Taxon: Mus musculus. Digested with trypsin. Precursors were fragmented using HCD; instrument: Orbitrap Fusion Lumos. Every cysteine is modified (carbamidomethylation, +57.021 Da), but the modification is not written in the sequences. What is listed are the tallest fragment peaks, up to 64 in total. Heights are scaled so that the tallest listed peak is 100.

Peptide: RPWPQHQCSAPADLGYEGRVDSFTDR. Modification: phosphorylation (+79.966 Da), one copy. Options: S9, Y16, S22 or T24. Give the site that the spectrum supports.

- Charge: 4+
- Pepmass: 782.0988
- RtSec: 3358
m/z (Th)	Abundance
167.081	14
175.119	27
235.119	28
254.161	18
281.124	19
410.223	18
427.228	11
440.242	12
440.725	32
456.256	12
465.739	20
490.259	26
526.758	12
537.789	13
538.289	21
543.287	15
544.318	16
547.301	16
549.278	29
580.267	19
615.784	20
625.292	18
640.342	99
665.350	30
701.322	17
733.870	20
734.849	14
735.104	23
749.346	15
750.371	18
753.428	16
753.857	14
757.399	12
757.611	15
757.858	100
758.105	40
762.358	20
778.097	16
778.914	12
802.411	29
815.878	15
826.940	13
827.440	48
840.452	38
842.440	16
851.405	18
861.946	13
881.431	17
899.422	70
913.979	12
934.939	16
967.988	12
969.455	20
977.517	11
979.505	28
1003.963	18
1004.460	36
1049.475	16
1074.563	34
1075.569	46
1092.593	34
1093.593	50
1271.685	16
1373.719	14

The site turns out to be S9: RPWPQHQCS[+79.9663]APADLGYEGRVDSFTDR. The signal assigned to y(12)²⁺ at 701.322, y(13)²⁺ at 757.858 and y(16)²⁺ at 899.422 is compatible with S9 and not with Y16. S9 fits y(5) at 625.292, y(13)²⁺ at 757.858 and y(16)²⁺ at 899.422; the alternative, S22, fails to. The signal assigned to y(5) at 625.292, y(13)²⁺ at 757.858 and y(16)²⁺ at 899.422 is compatible with S9 and not with T24.

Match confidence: very high, 99%
Labelled peaks: 757.858 y(13)²⁺, 899.422 y(16)²⁺, 665.350 b(5), 802.411 b(6), 175.119 y(1), 969.455 y(18)-H3PO4²⁺, 465.739 b(7)²⁺, 615.784 b(10)-H3PO4²⁺, 580.267 b(9)-H3PO4²⁺, 254.161 b(2), 625.292 y(5), 701.322 y(12)²⁺, 1049.475 y(19)-H3PO4²⁺, 934.939 y(17)²⁺, 749.346 y(13)-NH3²⁺, 440.242 b(3), 526.758 y(9)²⁺